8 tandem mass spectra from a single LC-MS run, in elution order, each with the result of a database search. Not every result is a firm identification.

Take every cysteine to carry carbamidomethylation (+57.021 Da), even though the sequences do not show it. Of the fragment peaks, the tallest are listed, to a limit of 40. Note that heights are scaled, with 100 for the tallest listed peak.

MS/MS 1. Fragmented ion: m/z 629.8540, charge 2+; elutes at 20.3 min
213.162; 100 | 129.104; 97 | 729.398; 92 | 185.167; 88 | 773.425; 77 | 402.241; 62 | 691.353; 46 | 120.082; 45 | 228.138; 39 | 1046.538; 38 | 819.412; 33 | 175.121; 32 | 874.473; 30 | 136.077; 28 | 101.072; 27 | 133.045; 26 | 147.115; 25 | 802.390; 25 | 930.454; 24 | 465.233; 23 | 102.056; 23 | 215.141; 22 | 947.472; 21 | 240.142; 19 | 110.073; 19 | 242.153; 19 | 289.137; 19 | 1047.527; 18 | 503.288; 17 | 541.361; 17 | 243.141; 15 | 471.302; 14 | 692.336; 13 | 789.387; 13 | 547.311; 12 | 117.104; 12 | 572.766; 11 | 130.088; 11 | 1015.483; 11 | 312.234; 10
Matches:
1) IVVQQGMTPSAK (99%)
Mods: none
Monoisotopic mass: 1257.6751 Da
Precursor mass error: +14.6 ppm
Source protein: DNA-directed RNA polymerases I, II, and III subunit RPABC1 (POLR2E, P19388)
Observed mass: 1257.693 Da
Order not shown by the fragments: I1-V2, G6-M7, P9-A11
Assignments: 213.162 -> b2; 129.104 -> y1-H2O; 185.167 -> a2; 402.241 -> y4; 691.353 -> y7; 1046.538 -> y10; 819.412 -> y8; 101.072 -> Imm-Q; 147.115 -> y1; 802.390 -> y8-NH3; 930.454 -> y9-NH3; 465.233 -> y9-H2O++; 947.472 -> y9; 503.288 -> y5; 130.088 -> y1-NH3; 312.234 -> b3

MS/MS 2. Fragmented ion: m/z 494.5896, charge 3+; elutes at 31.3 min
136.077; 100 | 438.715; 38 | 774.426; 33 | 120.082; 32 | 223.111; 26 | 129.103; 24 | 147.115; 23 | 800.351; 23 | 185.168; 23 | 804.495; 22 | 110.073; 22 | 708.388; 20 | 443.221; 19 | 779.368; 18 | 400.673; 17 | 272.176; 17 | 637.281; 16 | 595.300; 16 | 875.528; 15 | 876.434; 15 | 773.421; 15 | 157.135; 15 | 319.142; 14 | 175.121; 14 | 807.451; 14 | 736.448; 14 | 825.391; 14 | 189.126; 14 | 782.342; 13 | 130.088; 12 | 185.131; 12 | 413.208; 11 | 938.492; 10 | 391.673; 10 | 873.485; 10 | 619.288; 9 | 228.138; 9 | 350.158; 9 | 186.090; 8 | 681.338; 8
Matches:
1) INANMMVLGHEPR (99%)
Mods: none
Monoisotopic mass: 1480.7279 Da
Precursor mass error: +12.9 ppm
Source protein: 26S proteasome non-ATPase regulatory subunit 14 (PSMD14, O00487)
Observed mass: 1480.747 Da
Order not shown by the fragments: I1-N2, A3-N4, G9-E11
Assignments: 110.073 -> Imm-H; 708.388 -> y6; 272.176 -> y2; 595.300 -> y5; 175.121 -> y1; 807.451 -> y7; 413.208 -> b4; 938.492 -> y8; 619.288 -> y11-NH3++; 228.138 -> b2

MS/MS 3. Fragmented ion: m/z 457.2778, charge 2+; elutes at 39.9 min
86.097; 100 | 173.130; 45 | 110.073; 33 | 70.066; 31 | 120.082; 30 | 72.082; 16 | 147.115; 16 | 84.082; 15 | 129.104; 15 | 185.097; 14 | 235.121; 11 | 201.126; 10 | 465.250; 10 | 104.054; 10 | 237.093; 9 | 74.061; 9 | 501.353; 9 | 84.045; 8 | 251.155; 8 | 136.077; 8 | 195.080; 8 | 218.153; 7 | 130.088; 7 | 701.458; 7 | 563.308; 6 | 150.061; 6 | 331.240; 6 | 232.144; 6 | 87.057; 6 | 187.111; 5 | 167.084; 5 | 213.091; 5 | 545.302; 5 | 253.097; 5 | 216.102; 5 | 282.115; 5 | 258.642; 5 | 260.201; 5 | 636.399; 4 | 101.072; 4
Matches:
1) DPSLGIIAK (70%)
Observed mass: 912.541 Da
Assignments: 86.097 -> Imm-L/I; 70.066 -> Imm-P; 147.115 -> y1; 84.082 -> Imm-K-NH3; 129.104 -> y1-H2O; 185.097 -> a2; 201.126 -> y2-NH3; 501.353 -> y5; 195.080 -> b2-H2O; 218.153 -> y2; 130.088 -> y1-NH3; 331.240 -> y3; 213.091 -> b2; 282.115 -> b3-H2O

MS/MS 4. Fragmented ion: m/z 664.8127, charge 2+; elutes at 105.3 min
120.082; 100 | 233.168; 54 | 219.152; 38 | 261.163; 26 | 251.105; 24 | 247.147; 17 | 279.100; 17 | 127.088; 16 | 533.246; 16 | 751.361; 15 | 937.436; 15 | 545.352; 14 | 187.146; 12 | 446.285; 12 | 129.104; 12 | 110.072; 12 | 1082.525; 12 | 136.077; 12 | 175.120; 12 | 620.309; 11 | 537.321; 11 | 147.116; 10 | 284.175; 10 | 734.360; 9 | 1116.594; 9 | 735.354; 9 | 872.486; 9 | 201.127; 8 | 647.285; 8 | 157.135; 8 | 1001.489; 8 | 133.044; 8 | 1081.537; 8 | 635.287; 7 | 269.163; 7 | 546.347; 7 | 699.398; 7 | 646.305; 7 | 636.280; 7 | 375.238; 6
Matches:
1) DYLWMGLDGMK (85%)
Mods: none
Monoisotopic mass: 1327.5941 Da
Precursor mass error: +12.6 ppm
Source protein: Lanosterol synthase (LSS, P48449)
Observed mass: 1327.611 Da
Order not shown by the fragments: D1-Y2, G6-K11
Assignments: 251.105 -> a2; 279.100 -> b2; 751.361 -> y7; 937.436 -> y8; 136.077 -> Imm-Y; 620.309 -> y6

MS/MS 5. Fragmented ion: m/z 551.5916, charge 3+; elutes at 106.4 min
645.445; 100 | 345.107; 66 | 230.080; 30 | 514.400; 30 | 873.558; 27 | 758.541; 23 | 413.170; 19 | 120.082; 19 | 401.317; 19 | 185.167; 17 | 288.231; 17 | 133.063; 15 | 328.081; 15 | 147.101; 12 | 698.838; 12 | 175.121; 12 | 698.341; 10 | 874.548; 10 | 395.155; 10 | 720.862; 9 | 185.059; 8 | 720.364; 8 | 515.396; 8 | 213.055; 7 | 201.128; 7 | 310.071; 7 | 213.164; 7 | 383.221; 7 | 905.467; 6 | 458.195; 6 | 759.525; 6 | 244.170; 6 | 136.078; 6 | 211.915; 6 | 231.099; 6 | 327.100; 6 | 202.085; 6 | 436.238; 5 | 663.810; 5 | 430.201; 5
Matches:
1) DCTEELFDFLHAR (30%)
Observed mass: 1651.753 Da
Assignments: 120.082 -> Imm-F; 175.121 -> y1; 383.221 -> y3; 905.467 -> y7

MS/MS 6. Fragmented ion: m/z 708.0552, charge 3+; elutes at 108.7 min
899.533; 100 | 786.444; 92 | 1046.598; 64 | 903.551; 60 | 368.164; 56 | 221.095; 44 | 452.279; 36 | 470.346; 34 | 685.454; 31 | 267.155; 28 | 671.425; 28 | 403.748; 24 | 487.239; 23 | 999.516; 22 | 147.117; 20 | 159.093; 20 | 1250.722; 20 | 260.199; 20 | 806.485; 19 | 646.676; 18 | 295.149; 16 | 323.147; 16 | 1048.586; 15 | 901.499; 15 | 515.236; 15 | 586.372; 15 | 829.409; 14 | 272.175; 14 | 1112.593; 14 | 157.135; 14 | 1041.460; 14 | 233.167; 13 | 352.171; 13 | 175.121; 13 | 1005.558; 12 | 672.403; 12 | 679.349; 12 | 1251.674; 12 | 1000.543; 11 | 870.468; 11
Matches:
1) LAPTWEQLALGLEHSETVK (60%)
Observed mass: 2121.144 Da
Assignments: 999.516 -> y9; 159.093 -> Imm-W; 829.409 -> y7; 1112.593 -> y10; 157.135 -> a2; 870.468 -> y15++

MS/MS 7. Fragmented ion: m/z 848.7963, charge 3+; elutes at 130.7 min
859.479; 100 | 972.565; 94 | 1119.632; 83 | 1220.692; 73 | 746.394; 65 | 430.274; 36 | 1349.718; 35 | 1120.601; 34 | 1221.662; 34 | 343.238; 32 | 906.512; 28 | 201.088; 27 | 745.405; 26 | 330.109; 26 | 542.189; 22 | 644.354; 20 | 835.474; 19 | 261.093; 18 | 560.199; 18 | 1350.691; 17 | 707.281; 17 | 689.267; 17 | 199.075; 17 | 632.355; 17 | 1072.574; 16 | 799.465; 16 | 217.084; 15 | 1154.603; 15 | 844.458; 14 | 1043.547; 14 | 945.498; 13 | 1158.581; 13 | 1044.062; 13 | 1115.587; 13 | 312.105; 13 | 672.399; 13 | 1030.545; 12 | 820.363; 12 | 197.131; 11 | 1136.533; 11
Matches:
1) AELSGPVYLDLNLQDIQEEIRK isolated at M+1 (80%)
Observed mass: 2543.367 Da (M+1 peak)
Assignments: 201.088 -> b2; 1043.547 -> y17++; 945.498 -> y15++; 1158.581 -> b11; 1115.587 -> y19++; 1030.545 -> y8

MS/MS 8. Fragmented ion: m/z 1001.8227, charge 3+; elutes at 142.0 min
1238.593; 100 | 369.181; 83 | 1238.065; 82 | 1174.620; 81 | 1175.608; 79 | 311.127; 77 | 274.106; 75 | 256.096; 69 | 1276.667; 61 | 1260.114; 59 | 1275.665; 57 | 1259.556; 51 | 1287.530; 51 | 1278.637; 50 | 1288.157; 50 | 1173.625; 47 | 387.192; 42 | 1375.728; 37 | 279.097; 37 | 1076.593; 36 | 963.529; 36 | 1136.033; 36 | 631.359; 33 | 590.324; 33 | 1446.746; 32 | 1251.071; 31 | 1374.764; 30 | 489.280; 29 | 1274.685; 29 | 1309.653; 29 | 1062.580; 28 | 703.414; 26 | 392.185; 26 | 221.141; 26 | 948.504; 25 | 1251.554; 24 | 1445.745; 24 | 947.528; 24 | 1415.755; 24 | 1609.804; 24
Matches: unidentified
Observed mass: 3002.446 Da

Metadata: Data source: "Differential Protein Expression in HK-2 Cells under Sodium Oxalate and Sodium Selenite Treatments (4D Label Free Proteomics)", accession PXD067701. Material from Homo sapiens was analysed. Conditions of this sample: strain: HK-2; material: cells. Protease used: trypsin. MS/MS on Q Exactive, fragmentation by HCD.